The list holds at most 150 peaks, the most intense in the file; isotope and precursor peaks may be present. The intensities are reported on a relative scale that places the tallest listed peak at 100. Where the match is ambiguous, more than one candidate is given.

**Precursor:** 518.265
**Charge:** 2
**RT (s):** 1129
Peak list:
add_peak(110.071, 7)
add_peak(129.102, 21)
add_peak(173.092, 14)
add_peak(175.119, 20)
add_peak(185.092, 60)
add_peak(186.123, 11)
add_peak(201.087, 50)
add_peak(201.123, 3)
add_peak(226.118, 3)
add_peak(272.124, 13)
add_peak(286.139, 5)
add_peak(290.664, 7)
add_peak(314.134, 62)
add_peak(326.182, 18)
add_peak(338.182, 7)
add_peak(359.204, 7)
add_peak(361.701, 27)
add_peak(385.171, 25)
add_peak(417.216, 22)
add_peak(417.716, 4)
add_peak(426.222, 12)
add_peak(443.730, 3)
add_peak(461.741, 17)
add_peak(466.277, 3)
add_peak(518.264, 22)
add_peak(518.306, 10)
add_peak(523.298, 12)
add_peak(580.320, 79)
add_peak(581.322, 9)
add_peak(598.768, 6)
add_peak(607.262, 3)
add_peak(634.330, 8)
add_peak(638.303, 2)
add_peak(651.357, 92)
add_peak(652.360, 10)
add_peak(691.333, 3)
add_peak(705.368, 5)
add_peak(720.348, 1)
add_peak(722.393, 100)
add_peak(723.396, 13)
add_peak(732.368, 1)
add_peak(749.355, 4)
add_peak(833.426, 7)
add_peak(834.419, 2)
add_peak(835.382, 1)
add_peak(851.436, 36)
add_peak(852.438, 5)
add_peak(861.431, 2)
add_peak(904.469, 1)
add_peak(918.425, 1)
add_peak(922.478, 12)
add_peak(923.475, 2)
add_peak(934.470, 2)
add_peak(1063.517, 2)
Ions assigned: internal-AE-CO = 173.092 | y1 = 175.119 | b2 = 185.092 | internal-GK = 186.123 | internal-AE = 201.087 | internal-AEA = 272.124 | a3 = 286.139 | y5²⁺ = 290.664 | b3 = 314.134 | y6²⁺ = 326.182 | y2 = 338.182 | y7²⁺ = 361.701 | b4 = 385.171 | y8-H2O²⁺ = 417.216 | y8-H2O²⁺ M+1 = 417.716 | y8²⁺ = 426.222 | y9²⁺ = 461.741 | y3 = 466.277 | p²⁺ = 518.264 | y4 = 523.298 | y5 = 580.320 | y5 M+1 = 581.322 | y6-NH3 = 634.330 | y6 = 651.357 | y6 M+1 = 652.360 | y7-NH3 = 705.368 | y7 = 722.393 | y7 M+1 = 723.396 | y8-H2O = 833.426 | y8 = 851.436 | y8 M+1 = 852.438 | y9-H2O = 904.469 | y9 = 922.478 | y9 M+1 = 923.475
Best candidate: [+42.0106]-AAEAAGGKYR (confidence 0.99)
Mods: acetylation on the N-terminus
Elemental formula: C44H70N14O15
Theoretical neutral mass: 1034.5145 Da
Intensity explained: 90%
Backbone bonds with an ion: 9 of 9
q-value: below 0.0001
From protein: Exocyst complex component 4 (EXOC4, Q96A65)
Location: 2-11
Protein's organism: Homo sapiens
Measured neutral mass: 1034.515 Da

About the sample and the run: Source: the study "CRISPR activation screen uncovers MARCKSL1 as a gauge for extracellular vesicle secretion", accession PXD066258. The biological source of the sample is Homo sapiens. enzyme=trypsin. The spectra were recorded with HCD fragmentation.